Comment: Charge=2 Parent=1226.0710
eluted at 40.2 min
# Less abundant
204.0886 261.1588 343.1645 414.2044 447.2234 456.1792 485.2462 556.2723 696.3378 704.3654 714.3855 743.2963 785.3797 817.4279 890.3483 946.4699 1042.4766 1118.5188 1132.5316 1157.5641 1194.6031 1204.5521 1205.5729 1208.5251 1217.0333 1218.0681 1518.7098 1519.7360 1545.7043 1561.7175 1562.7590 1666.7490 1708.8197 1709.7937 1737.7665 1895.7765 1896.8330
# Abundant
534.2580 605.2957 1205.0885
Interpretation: DGPGETDAFGNSEGK[Carbamyl]ELVASGENK
ID confidence: about even
Precursor neutral mass: 2450.127 Da
Peak labels:
* 261.1588 = y2
* 447.2234 = y4
* 456.1792 = b5
* 534.2580 = y5
* 605.2957 = y6
* 704.3654 = y7
* 743.2963 = b8
* 817.4279 = y8
* 890.3483 = b9
* 946.4699 = y9
* 1157.5641 = y11-NH3
* 1217.0333 = parent-H2O++
* 1561.7175 = y15
* 1708.8197 = y16

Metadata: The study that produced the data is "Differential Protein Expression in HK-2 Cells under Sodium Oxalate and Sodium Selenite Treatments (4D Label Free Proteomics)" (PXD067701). The specimen is from Homo sapiens. Recorded for this sample: strain: HK-2; material: cells. The sample was digested using trypsin. Instrument: Q Exactive (fragmentation by HCD).